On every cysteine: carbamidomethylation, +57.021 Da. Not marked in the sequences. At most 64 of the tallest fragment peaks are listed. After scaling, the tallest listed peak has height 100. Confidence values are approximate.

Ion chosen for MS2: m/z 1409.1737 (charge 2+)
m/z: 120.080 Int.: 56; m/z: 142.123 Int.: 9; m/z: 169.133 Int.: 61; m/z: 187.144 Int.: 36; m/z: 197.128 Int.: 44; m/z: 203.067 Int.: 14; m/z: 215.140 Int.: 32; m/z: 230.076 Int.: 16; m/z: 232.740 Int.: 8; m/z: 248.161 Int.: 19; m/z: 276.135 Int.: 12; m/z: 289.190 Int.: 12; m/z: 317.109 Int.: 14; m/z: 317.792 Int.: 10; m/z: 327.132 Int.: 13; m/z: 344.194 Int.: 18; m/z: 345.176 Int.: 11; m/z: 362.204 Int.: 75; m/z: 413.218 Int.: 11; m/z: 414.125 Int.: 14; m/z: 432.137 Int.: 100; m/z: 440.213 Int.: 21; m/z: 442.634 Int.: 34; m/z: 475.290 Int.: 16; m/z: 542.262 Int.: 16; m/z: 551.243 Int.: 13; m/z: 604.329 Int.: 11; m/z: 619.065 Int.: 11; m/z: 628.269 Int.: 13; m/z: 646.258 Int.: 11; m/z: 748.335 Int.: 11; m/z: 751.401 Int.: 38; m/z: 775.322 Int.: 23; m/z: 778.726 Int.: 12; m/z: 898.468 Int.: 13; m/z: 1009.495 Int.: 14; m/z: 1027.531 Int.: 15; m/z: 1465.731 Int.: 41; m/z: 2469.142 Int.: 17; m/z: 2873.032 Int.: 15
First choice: TISDNDFPVFSEPDNIQFFEINTK (90%)
PTMs: none; Matched intensity: 68%; Bonds covered: 8 of 23; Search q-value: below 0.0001; Protein: Beta sliding clamp (dnaN, A0A0B7GV75); Position in protein: 110-133; Precursor neutral mass: 2816.333 Da
Ion assignments: 432.14 int(SDND), 362.20 y3, 120.08 imm F, 197.13 b2-H2O, 1465.73 y12, 751.40 y6, 187.14 a2, 215.14 b2, 775.32 b7-H2O, 440.21 int(PDNI), 248.16 y2, 344.19 y3-H2O, 475.29 y4, 230.08 int(DN), 203.07 int(SD), 1009.50 y8-NH3, 317.11 int(SDN), 327.13 int(PDN), 898.47 y7, 276.14 int(QF), 604.33 y5, 345.18 y3-NH3

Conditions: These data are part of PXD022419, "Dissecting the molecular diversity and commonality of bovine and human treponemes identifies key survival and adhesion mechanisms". The sample: material: cell pellet. Proteins were proteolysed with trypsin. Instrument: Q Exactive.